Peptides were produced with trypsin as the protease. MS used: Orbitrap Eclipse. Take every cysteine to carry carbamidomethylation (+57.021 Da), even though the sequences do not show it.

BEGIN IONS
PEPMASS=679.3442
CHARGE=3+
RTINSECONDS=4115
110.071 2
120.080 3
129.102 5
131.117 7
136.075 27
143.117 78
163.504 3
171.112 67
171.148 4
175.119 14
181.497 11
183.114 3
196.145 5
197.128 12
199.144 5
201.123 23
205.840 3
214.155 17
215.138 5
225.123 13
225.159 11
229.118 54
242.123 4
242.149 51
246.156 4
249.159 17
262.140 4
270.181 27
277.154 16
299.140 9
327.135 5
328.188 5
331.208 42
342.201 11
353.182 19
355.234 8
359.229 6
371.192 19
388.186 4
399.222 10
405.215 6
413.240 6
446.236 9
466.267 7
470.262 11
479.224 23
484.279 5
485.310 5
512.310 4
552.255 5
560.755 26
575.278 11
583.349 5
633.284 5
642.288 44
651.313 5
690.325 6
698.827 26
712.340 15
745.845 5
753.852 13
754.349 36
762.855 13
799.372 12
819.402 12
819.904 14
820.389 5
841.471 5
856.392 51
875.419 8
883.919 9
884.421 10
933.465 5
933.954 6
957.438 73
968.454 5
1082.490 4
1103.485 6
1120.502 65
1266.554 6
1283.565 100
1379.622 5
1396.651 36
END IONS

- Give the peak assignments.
  175.119 y1 +R, 331.208 y3 +GV, 446.236 y4 +D, 575.278 y5 +E, 712.340 y6 +H, 799.372 y7 +S, 856.392 y8 +G, 957.438 y9 +T, 479.224 y9++, 1120.502 y10 +Y, 560.755 y10++, 1283.565 y11 +Y, 642.288 y11++, 1396.651 y12 +I, 698.827 y12++, 762.855 y13++ +Q, 819.402 y14++ +L, 883.919 y15++ +E, 933.465 y16++ +V, 171.112 b2 +AV, 270.181 b3 +V, 399.222 b4 +E, 512.310 b5 +L, 1103.485 y10-NH3, 1266.554 y11-NH3, 633.284 y11-H2O++, 1379.622 y12-NH3, 690.325 y12-NH3++, 753.852 y13-H2O++, 754.349 y13-NH3++, 875.419 y15-NH3++, 143.117 a2, 171.148 int. VV-CO, 199.144 int. VV, 201.123 int. VE-CO, 214.155 int. LQ-CO, 229.118 int. VE, 242.149 int. LQ, 249.159 int. IY-CO, 277.154 int. IY, 299.140 int. YY-CO, 327.135 int. YY, 328.188 int. VVE, 342.201 int. VEL, 353.182 int. ELQ-H2O, 355.234 int. LQI, 371.192 int. ELQ, 405.215 int. QIY, 470.262 int. VELQ, 484.279 int. ELQI, 110.071 imm(H), 136.075 imm(Y), 819.904 y14++ isotope, 884.421 y15++ isotope

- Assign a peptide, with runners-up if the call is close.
  AVVELQIYYTGSHEDGVR
Confidence: very strong, 99%